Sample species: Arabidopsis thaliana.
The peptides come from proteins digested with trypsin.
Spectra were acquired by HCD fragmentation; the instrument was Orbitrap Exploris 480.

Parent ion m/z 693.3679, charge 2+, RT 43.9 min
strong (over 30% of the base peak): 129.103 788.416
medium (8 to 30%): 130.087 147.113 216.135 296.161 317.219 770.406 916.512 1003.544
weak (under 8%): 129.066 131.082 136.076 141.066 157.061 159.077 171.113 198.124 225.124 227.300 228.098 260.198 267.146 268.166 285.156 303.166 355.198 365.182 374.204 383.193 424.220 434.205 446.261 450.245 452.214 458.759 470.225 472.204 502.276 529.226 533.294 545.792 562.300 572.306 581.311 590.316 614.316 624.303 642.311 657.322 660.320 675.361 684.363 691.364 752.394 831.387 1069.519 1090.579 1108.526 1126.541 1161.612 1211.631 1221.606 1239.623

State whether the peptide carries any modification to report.
Yes, cyclisation to pyroglutamate on the N-terminus.

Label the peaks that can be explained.
| m/z | ion |
|---|---|
| 147.113 | y1 +K |
| 260.198 | y2 +L |
| 317.219 | y3 +G |
| 446.261 | y4 +E |
| 533.294 | y5 +S |
| 590.316 | y6 +G |
| 691.364 | y7 +T |
| 788.416 | y8 +P |
| 916.512 | y9 +K |
| 458.759 | y9^2 |
| 1003.544 | y10 +S |
| 502.276 | y10^2 |
| 1090.579 | y11 +S |
| 545.792 | y11^2 |
| 1161.612 | y12 +A |
| 581.311 | y12^2 |
| 225.124 | b2 +(pyro)-QI |
| 296.161 | b3 +A |
| 383.193 | b4 +S |
| 470.225 | b5 +S |
| 1069.519 | b11 |
| 1126.541 | b12 +G |
| 1239.623 | b13 +L |
| 129.103 | y1-H2O |
| 130.087 | y1-NH3 |
| 572.306 | y6-H2O |
| 770.406 | y8-H2O |
| 450.245 | y9-NH3^2 |
| 365.182 | b4-H2O |
| 452.214 | b5-H2O |
| 1108.526 | b12-H2O |
| 1221.606 | b13-H2O |
| 268.166 | a3 |
| 355.198 | a4 |
| 1211.631 | a13 |
| 684.363 | precursor-H2O^2 |
| 131.082 | int AS-CO |
| 141.066 | int AS-H2O |
| 159.077 | int AS |
| 171.113 | int GL |
| 198.124 | int SK-H2O |
| 216.135 | int SK |
| 285.156 | int SSK-H2O |
| 303.166 | int SSK |
| 374.204 | int ASSK |
| 472.204 | int PTGSE |
| 529.226 | int PTGSEG |

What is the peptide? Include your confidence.
(pyro)-QIASSKPTGSEGLK (prob. 99%)

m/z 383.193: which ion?
Peak m/z 383.193 -> b4: the first 4 residues (QIAS), charge 1+.